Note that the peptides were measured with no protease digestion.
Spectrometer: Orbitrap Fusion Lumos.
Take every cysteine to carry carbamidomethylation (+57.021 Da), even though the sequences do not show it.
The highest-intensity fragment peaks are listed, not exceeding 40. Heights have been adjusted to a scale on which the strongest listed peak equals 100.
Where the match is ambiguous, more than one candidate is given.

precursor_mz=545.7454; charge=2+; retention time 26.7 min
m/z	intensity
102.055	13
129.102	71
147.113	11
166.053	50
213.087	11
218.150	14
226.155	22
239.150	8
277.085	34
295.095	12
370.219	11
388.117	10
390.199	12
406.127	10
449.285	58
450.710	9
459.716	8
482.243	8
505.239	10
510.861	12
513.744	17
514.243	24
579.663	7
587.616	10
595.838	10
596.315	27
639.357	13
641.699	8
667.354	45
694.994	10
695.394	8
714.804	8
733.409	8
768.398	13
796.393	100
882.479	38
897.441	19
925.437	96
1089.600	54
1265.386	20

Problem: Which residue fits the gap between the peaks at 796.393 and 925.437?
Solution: The peaks are 129.044 apart, matching glutamate (E) with residue mass 129.043.

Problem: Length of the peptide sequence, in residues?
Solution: Number of residues: 9.

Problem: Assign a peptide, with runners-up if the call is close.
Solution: VRNPEAEEM(+15.99)
Conf.: 99%

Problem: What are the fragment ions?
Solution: 166.053 (y1); 295.095 (y2); 370.219 (b3); 596.315 (b5); 667.354 (b6); 796.393 (b7); 925.437 (b8); 277.085 (y2-H2O); 406.127 (y3-H2O); 239.150 (b2-NH3); 639.357 (a6); 768.398 (a7); 897.441 (a8); 513.744 (prec-CH4SO^2+); 102.055 (E immonium)

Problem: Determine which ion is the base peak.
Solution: m/z 796.393: b7, the first 7 residues (VRNPEAE), charge 1+.